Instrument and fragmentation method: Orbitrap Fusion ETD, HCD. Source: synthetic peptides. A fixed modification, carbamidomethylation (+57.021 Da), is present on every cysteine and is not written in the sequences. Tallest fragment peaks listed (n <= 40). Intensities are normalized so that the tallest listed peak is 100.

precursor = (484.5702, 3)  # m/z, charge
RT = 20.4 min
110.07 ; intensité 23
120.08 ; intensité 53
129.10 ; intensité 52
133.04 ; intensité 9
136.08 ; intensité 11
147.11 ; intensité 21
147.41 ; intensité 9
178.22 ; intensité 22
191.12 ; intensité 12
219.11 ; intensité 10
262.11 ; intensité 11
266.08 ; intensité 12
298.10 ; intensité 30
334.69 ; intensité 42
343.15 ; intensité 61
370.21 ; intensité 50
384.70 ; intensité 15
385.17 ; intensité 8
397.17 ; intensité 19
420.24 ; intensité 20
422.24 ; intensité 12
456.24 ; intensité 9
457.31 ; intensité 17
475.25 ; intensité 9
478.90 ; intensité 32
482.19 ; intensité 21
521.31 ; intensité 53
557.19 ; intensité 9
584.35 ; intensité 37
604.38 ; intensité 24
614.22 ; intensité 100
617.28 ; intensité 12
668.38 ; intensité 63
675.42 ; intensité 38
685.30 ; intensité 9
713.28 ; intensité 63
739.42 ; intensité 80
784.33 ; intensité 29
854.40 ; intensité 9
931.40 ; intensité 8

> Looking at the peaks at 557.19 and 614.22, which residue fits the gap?
Difference 57.03, in line with glycine (G) (residue mass 57.02).

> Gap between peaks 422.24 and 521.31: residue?
The gap equals 99.07 and corresponds to valine (V), which has a residue mass of 99.07.

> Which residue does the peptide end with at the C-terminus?
K, lysine.

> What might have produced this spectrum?
CHVCGVAFVM(ox)KK (0.99)

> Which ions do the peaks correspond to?
  147.11 y1
  422.24 y3
  521.31 y4
  668.38 y5
  334.69 y5^2
  739.42 y6
  370.21 y6^2
  298.10 b2
  397.17 b3
  557.19 b4
  614.22 b5
  713.28 b6
  784.33 b7
  931.40 b8
  129.10 y1-H2O
  457.31 y4-CH4SO
  604.38 y5-CH4SO
  675.42 y6-CH4SO
  133.04 a1
  685.30 a6
  478.90 p-NH3^3
  191.12 internal-AF-CO
  219.11 internal-AF
  110.07 Imm-H
  120.08 Imm-F

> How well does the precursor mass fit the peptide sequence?
Since the calculated m/z is 484.5701, the error works out to +0.3 ppm.

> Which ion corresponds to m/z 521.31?
The peak at m/z 521.31 belongs to y4, i.e. the last 4 residues (VMKK), charge 1+.

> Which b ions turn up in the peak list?
b2, b3, b4, b5, b6, b7 and b8.